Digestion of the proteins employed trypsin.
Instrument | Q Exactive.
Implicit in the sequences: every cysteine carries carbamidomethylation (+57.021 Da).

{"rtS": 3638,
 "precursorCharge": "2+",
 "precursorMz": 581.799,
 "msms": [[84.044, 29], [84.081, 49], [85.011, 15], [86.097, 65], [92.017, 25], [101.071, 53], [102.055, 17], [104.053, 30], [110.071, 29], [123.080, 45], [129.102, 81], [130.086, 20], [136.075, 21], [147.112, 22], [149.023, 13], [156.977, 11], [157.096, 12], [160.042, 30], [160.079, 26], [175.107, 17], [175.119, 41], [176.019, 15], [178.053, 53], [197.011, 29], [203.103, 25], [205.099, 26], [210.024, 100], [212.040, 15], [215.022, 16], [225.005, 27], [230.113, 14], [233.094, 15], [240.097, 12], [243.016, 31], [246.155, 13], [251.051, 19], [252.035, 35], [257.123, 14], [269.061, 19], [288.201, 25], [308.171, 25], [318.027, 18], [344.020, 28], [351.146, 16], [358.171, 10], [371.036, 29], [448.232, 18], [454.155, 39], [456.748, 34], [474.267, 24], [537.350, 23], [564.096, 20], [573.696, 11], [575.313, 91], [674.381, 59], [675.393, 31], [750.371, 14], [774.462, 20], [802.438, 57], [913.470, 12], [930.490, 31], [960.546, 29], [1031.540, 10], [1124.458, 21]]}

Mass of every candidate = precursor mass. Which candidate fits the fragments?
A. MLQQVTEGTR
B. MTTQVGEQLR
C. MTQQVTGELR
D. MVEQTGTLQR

Selected: C, MTQQVTGELR.

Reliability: high
Fragment matches: 175.12 [y1], 288.20 [y2], 474.27 [y4], 575.31 [y5], 674.38 [y6], 802.44 [y7], 930.49 [y8], 1031.54 [y9], 233.09 [b2], 913.47 [y8-NH3], 456.75 [y8-H2O++], 205.10 [a2], 358.17 [int. TQQ], 84.04 [imm E-H2O], 86.10 [imm L/I], 101.07 [imm Q], 102.06 [imm E], 104.05 [imm M]